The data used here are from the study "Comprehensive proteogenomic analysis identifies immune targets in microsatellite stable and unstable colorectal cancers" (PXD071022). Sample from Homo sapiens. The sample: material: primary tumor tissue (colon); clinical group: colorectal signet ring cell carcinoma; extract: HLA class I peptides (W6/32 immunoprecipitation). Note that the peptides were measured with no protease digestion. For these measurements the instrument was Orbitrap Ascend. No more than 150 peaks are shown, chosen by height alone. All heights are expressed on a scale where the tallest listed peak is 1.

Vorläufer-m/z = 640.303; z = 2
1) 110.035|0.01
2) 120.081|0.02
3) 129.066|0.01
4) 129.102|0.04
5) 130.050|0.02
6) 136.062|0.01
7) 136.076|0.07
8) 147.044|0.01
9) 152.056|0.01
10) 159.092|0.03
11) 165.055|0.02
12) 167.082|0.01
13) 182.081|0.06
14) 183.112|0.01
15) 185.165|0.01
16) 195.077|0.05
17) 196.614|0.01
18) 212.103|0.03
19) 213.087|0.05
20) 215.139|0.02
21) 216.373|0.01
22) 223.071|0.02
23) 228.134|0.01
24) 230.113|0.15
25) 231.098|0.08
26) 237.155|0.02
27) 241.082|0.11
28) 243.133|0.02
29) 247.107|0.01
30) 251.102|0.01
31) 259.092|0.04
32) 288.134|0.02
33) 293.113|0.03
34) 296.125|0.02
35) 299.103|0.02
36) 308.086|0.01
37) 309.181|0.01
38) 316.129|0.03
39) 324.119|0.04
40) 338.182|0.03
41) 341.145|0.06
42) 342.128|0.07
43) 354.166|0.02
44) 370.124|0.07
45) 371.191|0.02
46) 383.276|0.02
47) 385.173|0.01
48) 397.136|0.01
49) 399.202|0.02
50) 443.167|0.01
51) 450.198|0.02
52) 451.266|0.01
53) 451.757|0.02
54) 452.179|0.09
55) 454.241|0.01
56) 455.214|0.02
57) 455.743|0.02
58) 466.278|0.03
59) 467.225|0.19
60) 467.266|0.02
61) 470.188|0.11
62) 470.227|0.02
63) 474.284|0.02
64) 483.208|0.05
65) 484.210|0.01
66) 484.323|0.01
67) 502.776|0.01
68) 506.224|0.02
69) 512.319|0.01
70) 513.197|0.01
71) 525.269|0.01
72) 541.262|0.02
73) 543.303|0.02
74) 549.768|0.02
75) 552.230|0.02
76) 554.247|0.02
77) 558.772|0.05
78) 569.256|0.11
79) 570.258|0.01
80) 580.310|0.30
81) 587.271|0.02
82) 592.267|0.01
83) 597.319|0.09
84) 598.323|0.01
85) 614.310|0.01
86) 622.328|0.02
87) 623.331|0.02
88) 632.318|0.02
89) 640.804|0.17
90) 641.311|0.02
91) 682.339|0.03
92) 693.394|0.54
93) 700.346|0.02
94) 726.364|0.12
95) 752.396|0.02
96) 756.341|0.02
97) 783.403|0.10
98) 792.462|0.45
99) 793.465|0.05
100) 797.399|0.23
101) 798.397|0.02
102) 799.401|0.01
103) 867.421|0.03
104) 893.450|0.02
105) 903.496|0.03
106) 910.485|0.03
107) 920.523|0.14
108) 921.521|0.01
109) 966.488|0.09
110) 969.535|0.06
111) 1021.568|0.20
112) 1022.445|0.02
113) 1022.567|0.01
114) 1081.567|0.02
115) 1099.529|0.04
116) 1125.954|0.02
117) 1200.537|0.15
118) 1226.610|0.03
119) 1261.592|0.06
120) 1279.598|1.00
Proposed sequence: (pyro)-QEELAEMKRY (99%)
Protein's organism: Homo sapiens | Neutral mass: 1278.591 Da | Order not fixed by the main ion series: Q1-E2
Fragment assignments:
136.076 Y immonium
182.081 y1
213.087 a2
223.071 b2-H2O
241.082 b2
338.182 y2
342.128 a3
370.124 b3
399.202 y6++
455.214 a4
455.743 y7++
466.278 y3
483.208 b4
484.210 b4 iso1
549.768 b9++
554.247 b5
597.319 y4
598.323 y4 iso1
726.364 y5
797.399 y6
798.397 y6 iso1
799.401 y6 iso2
893.450 y7-NH3
910.485 y7
1279.598 precursor
Likely also present: EETQVILREY [z=2] - b2 259.092, y3 467.225, y4 580.310, b5 587.271, y5 693.394, y6 792.462, y7 920.523, b8 969.535, y8 1021.568